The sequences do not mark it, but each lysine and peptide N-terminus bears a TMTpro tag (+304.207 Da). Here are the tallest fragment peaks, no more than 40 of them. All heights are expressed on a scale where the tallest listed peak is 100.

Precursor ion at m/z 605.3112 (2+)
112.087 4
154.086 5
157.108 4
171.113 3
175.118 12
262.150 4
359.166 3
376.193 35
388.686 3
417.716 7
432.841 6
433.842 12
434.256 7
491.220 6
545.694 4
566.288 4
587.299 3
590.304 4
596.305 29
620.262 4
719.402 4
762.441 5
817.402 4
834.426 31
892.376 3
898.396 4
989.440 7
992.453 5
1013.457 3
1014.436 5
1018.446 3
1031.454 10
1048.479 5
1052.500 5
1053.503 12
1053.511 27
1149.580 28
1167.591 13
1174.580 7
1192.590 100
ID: EREDNSR - high, 99%
Chemical formula: C41[13C]7H81N15[15N]2O19
Calculated monoisotopic mass: 1208.6070 Da
Bonds covered: 6 of 6
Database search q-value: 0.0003
From protein: Desmoglein-3 (Dsg3, O35902)
Position in protein: 60-66
Measured neutral mass: 1208.608 Da
Fragment matches:
112.087 4 imm. R-NH3
154.086 5 none
157.108 4 y1-H2O
171.113 3 none
175.118 12 y1
262.150 4 y2
359.166 3 y3-NH3
376.193 35 y3
388.686 3 y6++
417.716 7 b4++
432.841 6 none
433.842 12 none
434.256 7 b1
491.220 6 y4
545.694 4 none
566.288 4 none
587.299 3 none
590.304 4 none
596.305 29 precursor-H2O++
620.262 4 y5
719.402 4 b3
762.441 5 none
817.402 4 b4-NH3
834.426 31 b4
892.376 3 none
898.396 4 none
989.440 7 none
992.453 5 none
1013.457 3 none
1014.436 5 none
1018.446 3 none
1031.454 10 none
1048.479 5 none
1052.500 5 none
1053.503 12 none
1053.511 27 none
1149.580 28 none
1167.591 13 none
1174.580 7 none
1192.590 100 none

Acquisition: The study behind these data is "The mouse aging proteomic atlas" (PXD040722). organism=Mus musculus. Digested with trypsin. Acquisition instrument: Orbitrap Fusion Lumos.